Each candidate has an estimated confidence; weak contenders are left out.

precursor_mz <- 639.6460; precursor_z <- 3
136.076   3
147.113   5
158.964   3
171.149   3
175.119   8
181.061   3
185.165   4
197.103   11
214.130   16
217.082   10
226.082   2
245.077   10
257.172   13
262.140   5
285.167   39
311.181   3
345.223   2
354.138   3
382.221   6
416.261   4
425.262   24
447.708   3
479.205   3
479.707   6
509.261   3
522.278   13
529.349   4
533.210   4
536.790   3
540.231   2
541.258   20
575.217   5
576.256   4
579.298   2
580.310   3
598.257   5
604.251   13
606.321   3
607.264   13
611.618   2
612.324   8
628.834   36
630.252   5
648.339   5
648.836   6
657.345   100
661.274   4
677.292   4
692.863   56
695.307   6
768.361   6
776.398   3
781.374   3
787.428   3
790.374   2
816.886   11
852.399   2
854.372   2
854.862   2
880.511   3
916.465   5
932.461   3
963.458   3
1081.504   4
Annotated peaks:
m/z 175.119: y1
m/z 345.223: y3
m/z 416.261: y4
m/z 529.349: y5
m/z 787.428: y7
m/z 916.465: y8
m/z 536.790: y9++
m/z 580.310: y10++
m/z 628.834: y11++
m/z 657.345: y12++
m/z 692.863: y13++
m/z 768.361: y14++
m/z 816.886: y15++
m/z 852.399: y16++
m/z 214.130: b2
m/z 285.167: b3
m/z 382.221: b4
m/z 533.210: b5
m/z 604.251: b6
m/z 661.274: b7
m/z 648.339: y12-H2O++
m/z 648.836: y12-NH3++
m/z 197.103: b2-NH3
m/z 257.172: a3
m/z 576.256: a6
Peptide: GRAPC[Trioxidation]AGPSREEELAAVR 90%
PTMs: trioxidation on C5; Mass error: -0.4 ppm; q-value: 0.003; Source protein: Multiple myeloma tumor-associated protein 2 (MMTAG2, Q9BU76); Position in protein: 54-71; Species: Homo sapiens

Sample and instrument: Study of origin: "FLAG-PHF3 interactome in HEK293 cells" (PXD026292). Sample species: Homo sapiens. Experimental condition: strain: HEK293T; material: cells (anti-FLAG immunoprecipitate); time: 48 h after transfection. Digested with trypsin. Fragmentation: HCD; instrument: Q Exactive.